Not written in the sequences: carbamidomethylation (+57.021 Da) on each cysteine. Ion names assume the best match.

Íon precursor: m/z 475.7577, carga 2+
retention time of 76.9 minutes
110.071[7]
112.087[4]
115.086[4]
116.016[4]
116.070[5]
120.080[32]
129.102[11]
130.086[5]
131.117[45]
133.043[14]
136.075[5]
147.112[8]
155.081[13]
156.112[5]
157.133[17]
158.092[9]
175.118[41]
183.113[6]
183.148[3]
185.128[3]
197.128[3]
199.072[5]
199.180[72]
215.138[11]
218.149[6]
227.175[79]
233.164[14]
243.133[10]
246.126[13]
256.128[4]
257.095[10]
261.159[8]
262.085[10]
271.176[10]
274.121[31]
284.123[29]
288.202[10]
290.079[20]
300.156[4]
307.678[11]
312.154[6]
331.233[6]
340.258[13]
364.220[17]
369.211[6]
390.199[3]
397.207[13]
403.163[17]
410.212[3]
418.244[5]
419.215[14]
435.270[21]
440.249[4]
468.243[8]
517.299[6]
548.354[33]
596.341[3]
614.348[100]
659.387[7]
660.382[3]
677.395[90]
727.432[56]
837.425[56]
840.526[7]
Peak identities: 175.118 y1, 435.270 y3, 548.354 y4, 677.395 y5, 274.121 b2, 403.163 b3, 158.092 y1-NH3, 418.244 y3-NH3, 659.387 y5-H2O, 133.043 a1, 246.126 a2, 112.087 R-NH3 immonium, 120.080 F immonium
Best hit: CLELLFR
Assignment confidence: 0.60
Not ruled out: LCELLFR [0.20]; CLELFLR [0.10]
The peaks leave doubt about the order of one residue pair.
Neutral mass: 949.501 Da

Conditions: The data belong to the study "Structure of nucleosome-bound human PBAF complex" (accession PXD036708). The sample under study is from Homo sapiens. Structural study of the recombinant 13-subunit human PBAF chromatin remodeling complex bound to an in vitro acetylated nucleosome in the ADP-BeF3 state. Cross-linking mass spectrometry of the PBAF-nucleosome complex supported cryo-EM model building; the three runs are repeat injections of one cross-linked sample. Experimental condition: strain: Expi293F; material: purified recombinant PBAF complex bound to acetylated nucleosome; treatment: DSS cross-linking with ADP-BeF3. Protease: trypsin. The peptide ions were fragmented by HCD; the mass spectrometer was Q Exactive.